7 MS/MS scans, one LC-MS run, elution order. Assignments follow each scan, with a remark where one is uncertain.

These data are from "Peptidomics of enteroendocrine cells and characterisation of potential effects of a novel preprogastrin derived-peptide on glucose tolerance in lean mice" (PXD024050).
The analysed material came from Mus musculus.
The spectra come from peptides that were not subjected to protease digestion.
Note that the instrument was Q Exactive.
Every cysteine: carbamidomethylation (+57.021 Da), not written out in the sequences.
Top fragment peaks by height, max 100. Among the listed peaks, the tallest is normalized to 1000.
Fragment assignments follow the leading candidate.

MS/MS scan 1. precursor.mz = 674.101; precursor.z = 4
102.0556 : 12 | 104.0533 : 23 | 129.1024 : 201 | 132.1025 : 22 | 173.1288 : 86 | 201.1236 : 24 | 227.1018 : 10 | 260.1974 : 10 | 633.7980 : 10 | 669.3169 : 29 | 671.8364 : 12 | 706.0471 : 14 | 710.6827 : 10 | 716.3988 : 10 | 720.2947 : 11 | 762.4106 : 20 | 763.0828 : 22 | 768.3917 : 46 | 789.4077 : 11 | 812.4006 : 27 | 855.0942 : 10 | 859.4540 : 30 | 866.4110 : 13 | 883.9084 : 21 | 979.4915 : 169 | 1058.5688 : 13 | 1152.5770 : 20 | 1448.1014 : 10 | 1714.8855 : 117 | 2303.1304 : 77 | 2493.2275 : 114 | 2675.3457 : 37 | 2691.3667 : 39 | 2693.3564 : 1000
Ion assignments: 2693.3564: precursor, 979.4915: y8, 1714.8855: b15, 2493.2275: y21, 173.1288: a2, 2303.1304: b20, 768.3917: b20+++, 201.1236: b2, 104.0533: M immonium, 132.1025: y1, 102.0556: E immonium, 260.1974: y2
Leading candidate: SLEEAKKKKEDALEDTRDSEMKL [tentative]

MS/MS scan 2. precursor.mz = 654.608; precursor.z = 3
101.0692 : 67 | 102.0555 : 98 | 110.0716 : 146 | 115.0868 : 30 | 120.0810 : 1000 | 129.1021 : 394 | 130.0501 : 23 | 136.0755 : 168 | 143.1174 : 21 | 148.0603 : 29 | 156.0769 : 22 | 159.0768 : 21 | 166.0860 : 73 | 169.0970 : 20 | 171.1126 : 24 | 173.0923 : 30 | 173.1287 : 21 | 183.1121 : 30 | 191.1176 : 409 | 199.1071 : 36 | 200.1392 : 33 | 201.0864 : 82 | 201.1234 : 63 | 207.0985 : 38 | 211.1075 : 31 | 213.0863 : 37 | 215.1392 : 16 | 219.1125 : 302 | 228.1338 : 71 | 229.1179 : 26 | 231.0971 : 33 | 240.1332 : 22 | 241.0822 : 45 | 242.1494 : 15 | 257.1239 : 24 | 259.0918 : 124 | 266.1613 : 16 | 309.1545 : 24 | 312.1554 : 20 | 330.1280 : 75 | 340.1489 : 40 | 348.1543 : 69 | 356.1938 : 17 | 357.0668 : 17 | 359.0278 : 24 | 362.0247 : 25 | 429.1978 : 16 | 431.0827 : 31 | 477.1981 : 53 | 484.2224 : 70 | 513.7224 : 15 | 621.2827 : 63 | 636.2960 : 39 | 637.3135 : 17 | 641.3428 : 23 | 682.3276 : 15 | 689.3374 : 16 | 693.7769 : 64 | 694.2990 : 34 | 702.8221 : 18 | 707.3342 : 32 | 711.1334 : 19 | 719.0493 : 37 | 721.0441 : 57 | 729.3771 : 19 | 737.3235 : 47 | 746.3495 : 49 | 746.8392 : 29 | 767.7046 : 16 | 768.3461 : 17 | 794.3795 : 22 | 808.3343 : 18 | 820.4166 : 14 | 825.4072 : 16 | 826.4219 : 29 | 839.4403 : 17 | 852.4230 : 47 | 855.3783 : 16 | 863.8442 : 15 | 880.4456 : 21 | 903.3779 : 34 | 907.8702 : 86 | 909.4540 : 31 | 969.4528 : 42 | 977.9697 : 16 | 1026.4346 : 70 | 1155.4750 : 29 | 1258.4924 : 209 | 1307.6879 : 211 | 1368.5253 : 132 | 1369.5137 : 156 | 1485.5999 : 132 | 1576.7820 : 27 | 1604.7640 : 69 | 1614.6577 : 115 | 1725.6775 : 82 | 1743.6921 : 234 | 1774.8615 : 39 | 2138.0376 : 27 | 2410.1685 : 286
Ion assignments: 120.0810: F immonium, 191.1176: a2, 219.1125: b2, 1743.6921: y13, 136.0755: Y immonium, 110.0716: H immonium, 1485.5999: y11, 259.0918: EE internal, 1614.6577: y12, 102.0555: E immonium, 907.8702: b14++, 1725.6775: y13-H2O, 228.1338: VQ internal, 348.1543: b3, 101.0692: Q immonium, 201.1234: EV-CO internal, 477.1981: b4, 241.0822: EE-H2O internal, 231.0971: EE-CO internal, 200.1392: VQ-CO internal, 211.1075: EV-H2O internal, 148.0603: y1, 229.1179: EV internal, 130.0501: y1-H2O, 863.8442: y13-NH3++
Leading candidate: AFEEEEFHEVQEYFE [tentative]

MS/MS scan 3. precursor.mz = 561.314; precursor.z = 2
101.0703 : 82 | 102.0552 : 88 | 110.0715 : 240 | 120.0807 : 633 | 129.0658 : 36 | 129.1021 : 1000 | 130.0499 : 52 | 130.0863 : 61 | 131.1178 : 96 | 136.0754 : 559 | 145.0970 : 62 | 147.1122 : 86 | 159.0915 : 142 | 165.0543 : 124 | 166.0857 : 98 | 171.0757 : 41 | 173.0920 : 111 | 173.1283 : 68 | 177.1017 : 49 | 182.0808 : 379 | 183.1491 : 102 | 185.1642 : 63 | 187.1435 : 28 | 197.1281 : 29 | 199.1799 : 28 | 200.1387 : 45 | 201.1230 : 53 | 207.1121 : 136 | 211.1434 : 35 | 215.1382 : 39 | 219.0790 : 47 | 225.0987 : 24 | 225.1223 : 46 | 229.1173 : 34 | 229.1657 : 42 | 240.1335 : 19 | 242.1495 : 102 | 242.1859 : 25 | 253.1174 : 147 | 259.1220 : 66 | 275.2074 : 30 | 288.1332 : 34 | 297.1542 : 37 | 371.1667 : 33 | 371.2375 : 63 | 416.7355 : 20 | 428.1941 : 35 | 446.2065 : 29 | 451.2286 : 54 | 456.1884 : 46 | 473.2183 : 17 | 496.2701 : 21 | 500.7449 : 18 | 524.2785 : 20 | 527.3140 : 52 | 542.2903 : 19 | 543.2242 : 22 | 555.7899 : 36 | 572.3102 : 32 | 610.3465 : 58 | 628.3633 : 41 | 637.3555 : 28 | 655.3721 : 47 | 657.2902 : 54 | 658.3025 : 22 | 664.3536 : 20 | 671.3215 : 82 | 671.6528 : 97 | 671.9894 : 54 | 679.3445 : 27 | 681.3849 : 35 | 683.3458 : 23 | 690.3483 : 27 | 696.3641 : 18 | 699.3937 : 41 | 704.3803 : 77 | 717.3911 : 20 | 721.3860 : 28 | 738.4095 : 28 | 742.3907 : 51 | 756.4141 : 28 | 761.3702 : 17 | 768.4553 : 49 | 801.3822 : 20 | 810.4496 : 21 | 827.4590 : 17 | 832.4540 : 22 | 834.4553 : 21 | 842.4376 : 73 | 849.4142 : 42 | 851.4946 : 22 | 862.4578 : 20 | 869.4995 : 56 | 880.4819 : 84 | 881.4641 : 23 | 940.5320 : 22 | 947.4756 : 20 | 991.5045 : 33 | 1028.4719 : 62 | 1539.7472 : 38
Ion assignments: 136.0754: Y immonium, 182.0808: y1, 253.1174: y2, 242.1495: b2, 880.4819: y8, 101.0703: Q immonium, 869.4995: b8, 768.4553: b7, 655.3721: b6, 225.1223: b2-NH3, 991.5045: y9-NH3, 637.3555: b6-H2O, 851.4946: b8-H2O, 940.5320: b9, 524.2785: b5-H2O, 862.4578: y8-H2O, 542.2903: b5
Leading candidate: IQGKDLLTAY [good]
Modified residues: none

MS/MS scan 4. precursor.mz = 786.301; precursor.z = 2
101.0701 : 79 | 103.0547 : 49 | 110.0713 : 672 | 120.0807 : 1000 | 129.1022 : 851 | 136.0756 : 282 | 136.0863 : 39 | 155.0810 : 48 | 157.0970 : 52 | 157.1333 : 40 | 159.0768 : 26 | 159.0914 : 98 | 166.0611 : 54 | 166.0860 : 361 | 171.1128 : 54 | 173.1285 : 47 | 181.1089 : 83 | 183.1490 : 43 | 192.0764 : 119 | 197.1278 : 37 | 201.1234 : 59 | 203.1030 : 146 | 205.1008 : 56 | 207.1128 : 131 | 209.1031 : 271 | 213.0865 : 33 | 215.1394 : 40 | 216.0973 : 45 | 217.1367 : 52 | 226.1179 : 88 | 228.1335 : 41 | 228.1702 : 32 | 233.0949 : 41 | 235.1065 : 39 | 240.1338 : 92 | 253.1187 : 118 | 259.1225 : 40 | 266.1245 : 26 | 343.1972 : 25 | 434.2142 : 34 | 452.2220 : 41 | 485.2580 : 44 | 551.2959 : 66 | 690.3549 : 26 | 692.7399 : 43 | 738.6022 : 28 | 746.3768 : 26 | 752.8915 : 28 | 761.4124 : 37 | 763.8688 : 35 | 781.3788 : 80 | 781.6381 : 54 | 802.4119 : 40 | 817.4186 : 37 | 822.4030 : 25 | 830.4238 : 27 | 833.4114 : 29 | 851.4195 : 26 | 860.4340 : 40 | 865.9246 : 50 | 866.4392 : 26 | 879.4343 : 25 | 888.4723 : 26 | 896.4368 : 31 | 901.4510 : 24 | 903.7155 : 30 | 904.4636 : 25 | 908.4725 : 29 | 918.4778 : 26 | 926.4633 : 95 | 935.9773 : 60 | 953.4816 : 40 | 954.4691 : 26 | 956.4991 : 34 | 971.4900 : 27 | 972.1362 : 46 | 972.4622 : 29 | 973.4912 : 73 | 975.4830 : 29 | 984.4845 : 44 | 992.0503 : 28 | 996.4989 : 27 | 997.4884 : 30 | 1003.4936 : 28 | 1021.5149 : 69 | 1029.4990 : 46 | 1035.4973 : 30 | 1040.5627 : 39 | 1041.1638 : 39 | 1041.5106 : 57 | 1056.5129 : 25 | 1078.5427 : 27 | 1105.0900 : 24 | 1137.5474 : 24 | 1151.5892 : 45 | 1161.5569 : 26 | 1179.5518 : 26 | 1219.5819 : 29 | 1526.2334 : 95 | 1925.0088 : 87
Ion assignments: no ion series assigned
Leading candidate: no confident match

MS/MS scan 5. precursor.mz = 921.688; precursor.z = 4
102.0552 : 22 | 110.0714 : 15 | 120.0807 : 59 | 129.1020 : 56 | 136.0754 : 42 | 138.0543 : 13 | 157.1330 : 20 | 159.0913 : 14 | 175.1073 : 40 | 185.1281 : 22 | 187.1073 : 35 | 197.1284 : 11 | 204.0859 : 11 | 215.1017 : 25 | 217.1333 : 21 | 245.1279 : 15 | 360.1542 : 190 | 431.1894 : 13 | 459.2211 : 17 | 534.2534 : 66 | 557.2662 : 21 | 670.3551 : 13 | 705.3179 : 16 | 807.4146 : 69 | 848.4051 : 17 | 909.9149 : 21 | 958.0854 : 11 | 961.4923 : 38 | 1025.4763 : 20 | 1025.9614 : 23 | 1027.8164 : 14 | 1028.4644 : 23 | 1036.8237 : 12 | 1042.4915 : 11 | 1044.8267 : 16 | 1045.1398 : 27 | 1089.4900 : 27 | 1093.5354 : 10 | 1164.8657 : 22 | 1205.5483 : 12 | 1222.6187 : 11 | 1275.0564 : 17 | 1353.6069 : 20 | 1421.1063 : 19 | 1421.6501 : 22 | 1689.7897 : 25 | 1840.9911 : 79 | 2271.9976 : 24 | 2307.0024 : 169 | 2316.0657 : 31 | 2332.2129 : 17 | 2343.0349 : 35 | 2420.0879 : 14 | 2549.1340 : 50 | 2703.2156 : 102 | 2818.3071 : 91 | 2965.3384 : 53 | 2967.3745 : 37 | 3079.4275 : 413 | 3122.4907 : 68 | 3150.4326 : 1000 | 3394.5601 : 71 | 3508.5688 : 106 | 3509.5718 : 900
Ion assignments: no ion series assigned
Leading candidate: no reliable match

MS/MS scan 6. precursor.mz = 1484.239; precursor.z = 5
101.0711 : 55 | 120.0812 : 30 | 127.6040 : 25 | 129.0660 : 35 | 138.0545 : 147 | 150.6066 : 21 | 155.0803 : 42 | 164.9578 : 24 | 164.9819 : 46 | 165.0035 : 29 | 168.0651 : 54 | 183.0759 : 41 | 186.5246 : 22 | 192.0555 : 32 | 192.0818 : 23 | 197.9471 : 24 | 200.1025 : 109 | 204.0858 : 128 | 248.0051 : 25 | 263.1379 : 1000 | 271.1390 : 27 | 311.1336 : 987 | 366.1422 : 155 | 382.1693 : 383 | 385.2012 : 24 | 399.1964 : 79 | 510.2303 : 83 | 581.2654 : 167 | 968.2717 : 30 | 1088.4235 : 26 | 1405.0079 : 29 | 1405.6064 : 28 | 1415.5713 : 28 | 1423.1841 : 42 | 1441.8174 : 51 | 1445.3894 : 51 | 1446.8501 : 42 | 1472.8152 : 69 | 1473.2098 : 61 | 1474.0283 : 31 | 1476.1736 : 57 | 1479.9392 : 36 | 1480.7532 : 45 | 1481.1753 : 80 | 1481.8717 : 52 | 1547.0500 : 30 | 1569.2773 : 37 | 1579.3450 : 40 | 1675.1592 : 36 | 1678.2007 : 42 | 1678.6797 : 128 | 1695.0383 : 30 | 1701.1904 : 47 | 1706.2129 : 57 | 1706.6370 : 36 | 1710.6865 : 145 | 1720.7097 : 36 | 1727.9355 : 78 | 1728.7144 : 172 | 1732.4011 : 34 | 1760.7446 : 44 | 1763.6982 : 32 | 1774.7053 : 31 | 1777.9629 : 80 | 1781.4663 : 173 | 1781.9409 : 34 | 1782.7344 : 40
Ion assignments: no ion series assigned
Leading candidate: unknown

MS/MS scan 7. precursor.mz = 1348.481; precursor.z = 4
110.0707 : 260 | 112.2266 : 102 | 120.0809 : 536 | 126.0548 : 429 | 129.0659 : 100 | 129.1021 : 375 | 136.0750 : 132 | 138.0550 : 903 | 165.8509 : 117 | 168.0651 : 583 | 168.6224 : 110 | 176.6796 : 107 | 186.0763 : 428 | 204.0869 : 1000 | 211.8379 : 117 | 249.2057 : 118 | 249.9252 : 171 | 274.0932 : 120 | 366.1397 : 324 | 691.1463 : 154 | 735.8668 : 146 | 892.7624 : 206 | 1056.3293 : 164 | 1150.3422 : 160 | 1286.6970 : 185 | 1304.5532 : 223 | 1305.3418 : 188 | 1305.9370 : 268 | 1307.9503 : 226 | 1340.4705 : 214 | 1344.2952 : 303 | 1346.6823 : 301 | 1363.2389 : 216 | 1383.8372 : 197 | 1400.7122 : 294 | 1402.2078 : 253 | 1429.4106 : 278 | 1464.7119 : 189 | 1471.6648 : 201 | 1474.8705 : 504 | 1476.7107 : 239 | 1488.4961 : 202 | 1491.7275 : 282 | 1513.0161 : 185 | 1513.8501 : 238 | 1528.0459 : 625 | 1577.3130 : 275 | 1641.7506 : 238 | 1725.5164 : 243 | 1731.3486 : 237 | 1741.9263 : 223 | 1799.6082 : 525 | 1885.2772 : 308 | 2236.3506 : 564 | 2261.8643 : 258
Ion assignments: no ion series assigned
Leading candidate: unidentified